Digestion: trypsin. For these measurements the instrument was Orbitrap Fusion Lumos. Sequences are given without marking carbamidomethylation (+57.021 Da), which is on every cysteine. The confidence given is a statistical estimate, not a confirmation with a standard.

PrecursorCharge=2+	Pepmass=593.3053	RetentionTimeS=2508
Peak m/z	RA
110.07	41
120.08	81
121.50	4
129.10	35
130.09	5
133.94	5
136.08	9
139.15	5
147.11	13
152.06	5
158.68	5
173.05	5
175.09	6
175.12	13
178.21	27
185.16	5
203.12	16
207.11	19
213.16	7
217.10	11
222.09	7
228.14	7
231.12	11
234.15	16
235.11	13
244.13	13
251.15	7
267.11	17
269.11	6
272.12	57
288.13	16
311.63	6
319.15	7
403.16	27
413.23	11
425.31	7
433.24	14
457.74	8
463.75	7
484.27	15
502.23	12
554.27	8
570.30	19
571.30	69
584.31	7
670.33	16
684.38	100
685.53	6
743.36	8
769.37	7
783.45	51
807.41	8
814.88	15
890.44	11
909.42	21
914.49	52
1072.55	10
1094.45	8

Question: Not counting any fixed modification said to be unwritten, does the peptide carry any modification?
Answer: No, nothing to report.

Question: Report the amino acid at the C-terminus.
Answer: The residue is arginine (R).

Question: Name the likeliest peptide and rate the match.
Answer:
- DGVMVLSATHR | almost certain, 99%

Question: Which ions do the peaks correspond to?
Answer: 684.38 y6+, 571.30 y5+, 272.12 b3+, 914.49 y8+, 783.45 y7+, 110.07 immonium H, 403.16 b4+, 203.12 internal VM-CO, 484.27 y4+, 244.13 a3+, 175.12 y1+, 502.23 b5+, 231.12 internal VM, 413.23 y3+, 457.74 y8++, 554.27 y5-NH3+, 213.16 internal VL, 584.31 parent-H2O++, 173.05 b2+, 185.16 internal VL-CO

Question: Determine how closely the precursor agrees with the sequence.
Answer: Since the calculated m/z is 593.3059, the error works out to -1.0 ppm.